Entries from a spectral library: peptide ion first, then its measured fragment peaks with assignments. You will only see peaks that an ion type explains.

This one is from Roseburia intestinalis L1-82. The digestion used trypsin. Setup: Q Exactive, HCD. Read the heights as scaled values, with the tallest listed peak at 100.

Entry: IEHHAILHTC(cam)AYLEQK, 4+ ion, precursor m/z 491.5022
136.08 Th / 100 [immonium Y]
147.11 Th / 62 [y1+]
215.14 Th / 38 [a2+]
243.13 Th / 23 [b2+]
257.16 Th / 41 [y2-H2O+]
258.14 Th / 65 [y2-NH3+]
275.17 Th / 24 [y2+]
331.68 Th / 9 [y5-H2O++]
386.20 Th / 39 [y3-H2O+]
404.21 Th / 9 [y3+]
435.27 Th / 16 [int. HAIL]
476.26 Th / 18 [b8++]
517.30 Th / 22 [y4+]
526.79 Th / 9 [b9++]
588.29 Th / 9 [b5+]
606.80 Th / 24 [b10++]
642.32 Th / 27 [b11++]
680.36 Th / 17 [y5+]
701.37 Th / 18 [b6+]
751.40 Th / 21 [y6+]
814.46 Th / 10 [b7+]
911.43 Th / 17 [y7+]
Match probability: 99%

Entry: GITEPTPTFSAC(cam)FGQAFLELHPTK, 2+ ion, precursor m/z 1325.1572
199.11 Th / 49 [int. PT]
203.10 Th / 11 [int. TE-CO]
213.09 Th / 17 [int. TE-H2O]
231.10 Th / 28 [int. TE]
235.12 Th / 30 [int. HP]
244.17 Th / 6 [a3+]
248.16 Th / 16 [y2+]
254.15 Th / 58 [b3-H2O+]
272.16 Th / 38 [b3+]
310.14 Th / 9 [int. TEP-H2O]
327.20 Th / 9 [y3-H2O+]
328.15 Th / 10 [int. TEP]
328.17 Th / 13 [int. PTF-H2O]
345.21 Th / 100 [y3+]
346.18 Th / 12 [int. PTF]
373.21 Th / 7 [a4+]
380.19 Th / 10 [int. ELH]
383.19 Th / 31 [b4-H2O+]
397.21 Th / 11 [int. PTPT]
401.20 Th / 16 [b4+]
433.21 Th / 9 [int. PTFS]
464.26 Th / 22 [y4-H2O+]
482.27 Th / 32 [y4+]
504.25 Th / 6 [int. PTFSA]
595.36 Th / 21 [y5+]
599.30 Th / 10 [b6+]
664.27 Th / 8 [int. PTFSAC(cam)]
724.40 Th / 16 [y6+]
837.48 Th / 14 [y7+]
984.55 Th / 14 [y8+]
1017.00 Th / 6 [y18-H2O++]
1017.50 Th / 10 [y18-NH3++]
1026.01 Th / 24 [y18++]
1055.59 Th / 14 [y9+]
1125.05 Th / 6 [y20++]
1240.68 Th / 23 [y11+]
1241.67 Th / 23 [y11+ M+1]
1387.73 Th / 17 [y12+]
1547.77 Th / 24 [y13+]
1548.77 Th / 26 [y13+ M+1]
1618.80 Th / 16 [y14+]
1619.81 Th / 22 [y14+ M+1]
1688.81 Th / 7 [y15-NH3+]
1705.83 Th / 31 [y15+]
1706.83 Th / 45 [y15+ M+1]
1852.90 Th / 18 [y16+]
2051.01 Th / 40 [y18+]
2152.06 Th / 7 [y19+]
2249.11 Th / 19 [y20+]
Match probability: 99%

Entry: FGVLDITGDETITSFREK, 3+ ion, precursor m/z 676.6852
147.11 Th / 7 [y1+]
157.10 Th / 8 [int. GV]
177.10 Th / 22 [a2+]
185.16 Th / 17 [int. VL-CO]
187.14 Th / 13 [int. IT-CO]
201.12 Th / 51 [int. LD-CO]
205.10 Th / 100 [b2+]
213.16 Th / 9 [int. VL]
215.14 Th / 15 [int. IT]
229.12 Th / 38 [int. LD]
245.08 Th / 8 [int. DE]
270.18 Th / 6 [int. GVL]
274.10 Th / 20 [int. TGD]
276.17 Th / 5 [a3+]
304.17 Th / 61 [b3+]
312.15 Th / 6 [int. DIT-H2O]
328.19 Th / 13 [int. VLD]
330.17 Th / 13 [int. DIT]
342.20 Th / 8 [int. LDI]
385.21 Th / 14 [int. GVLD]
387.19 Th / 6 [int. DITG]
403.15 Th / 14 [int. TGDE]
432.26 Th / 10 [y3+]
443.25 Th / 5 [int. LDIT]
532.28 Th / 8 [b5+]
579.32 Th / 12 [y4+]
613.31 Th / 5 [y10++]
641.82 Th / 16 [y11++]
666.36 Th / 34 [y5+]
683.34 Th / 5 [y12-H2O++]
692.34 Th / 39 [y12++]
748.88 Th / 20 [y13++]
749.39 Th / 22 [y13++ M+1]
767.40 Th / 88 [y6+]
806.40 Th / 25 [y14++]
806.90 Th / 29 [y14++ M+1]
862.94 Th / 21 [y15++]
863.44 Th / 27 [y15++ M+1]
880.49 Th / 31 [y7+]
940.98 Th / 5 [y17++]
981.54 Th / 34 [y8+]
1110.58 Th / 24 [y9+]
1225.60 Th / 13 [y10+]
1282.63 Th / 40 [y11+]
1383.68 Th / 41 [y12+]
Match probability: 99%

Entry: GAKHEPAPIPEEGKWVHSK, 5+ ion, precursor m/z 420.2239
147.11 Th / 14 [y1+]
159.09 Th / 5 [immonium W]
169.10 Th / 10 [int. PA]
183.15 Th / 43 [int. PI-CO]
186.12 Th / 16 [int. GK]
199.11 Th / 36 [int. EP-CO]
211.14 Th / 9 [int. PI]
216.13 Th / 5 [y2-H2O+]
225.10 Th / 13 [int. HS]
227.10 Th / 36 [int. EP]
231.12 Th / 22 [b7+++]
234.14 Th / 40 [y2+]
237.13 Th / 5 [int. VH]
267.11 Th / 10 [int. HE]
310.66 Th / 43 [b6++]
337.17 Th / 6 [b7-H2O++]
346.18 Th / 76 [b7++]
353.19 Th / 12 [y3-H2O+]
356.15 Th / 13 [int. PEE]
371.20 Th / 46 [y3+]
376.21 Th / 15 [b4-H2O+]
394.71 Th / 100 [b8++]
399.54 Th / 10 [y10+++]
435.20 Th / 5 [int. HEPA]
451.25 Th / 30 [b9++]
470.27 Th / 21 [y4+]
476.75 Th / 14 [y8-H2O++]
485.76 Th / 4 [y8++]
523.26 Th / 27 [b5+]
541.27 Th / 16 [y9-H2O++]
550.28 Th / 11 [y9++]
598.81 Th / 47 [y10++]
620.32 Th / 20 [b6+]
656.35 Th / 21 [y5+]
691.35 Th / 30 [b7+]
841.47 Th / 11 [y7+]
901.49 Th / 4 [b9+]
970.51 Th / 10 [y8+]
Match probability: 99%

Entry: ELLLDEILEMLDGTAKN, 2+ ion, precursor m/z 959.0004
199.18 Th / 12 [int. LL-CO]
200.14 Th / 15 [int. AK]
201.12 Th / 4 [int. LD-CO]
215.14 Th / 68 [a2+]
225.12 Th / 11 [b2-H2O+]
227.18 Th / 15 [int. LL]
229.12 Th / 10 [int. LD]
243.13 Th / 100 [b2+]
245.08 Th / 14 [int. DE]
261.16 Th / 18 [y2+]
274.10 Th / 4 [int. DGT]
332.19 Th / 11 [y3+]
338.21 Th / 21 [b3-H2O+]
342.20 Th / 17 [int. LLD]
345.14 Th / 4 [int. DGTA]
356.22 Th / 46 [b3+]
358.16 Th / 26 [int. LDE]
374.17 Th / 4 [int. LEM]
433.24 Th / 5 [y4+]
451.29 Th / 7 [b4-H2O+]
469.30 Th / 5 [b4+]
471.24 Th / 19 [int. LLDE]
473.23 Th / 3 [y5-NH3+]
490.26 Th / 29 [y5+]
556.33 Th / 3 [a5+]
566.32 Th / 11 [b5-H2O+]
584.33 Th / 11 [b5+]
605.29 Th / 19 [y6+]
685.38 Th / 4 [a6+]
695.36 Th / 9 [b6-H2O+]
713.37 Th / 15 [b6+]
718.37 Th / 13 [y7+]
826.46 Th / 6 [b7+]
849.41 Th / 16 [y8+]
978.45 Th / 19 [y9+]
1074.51 Th / 4 [y10-NH3+]
1091.54 Th / 28 [y10+]
1204.62 Th / 13 [y11+]
1333.67 Th / 9 [y12+]
1431.68 Th / 5 [y13-NH3+]
1448.70 Th / 20 [y13+]
1561.78 Th / 11 [y14+]
Match probability: 99%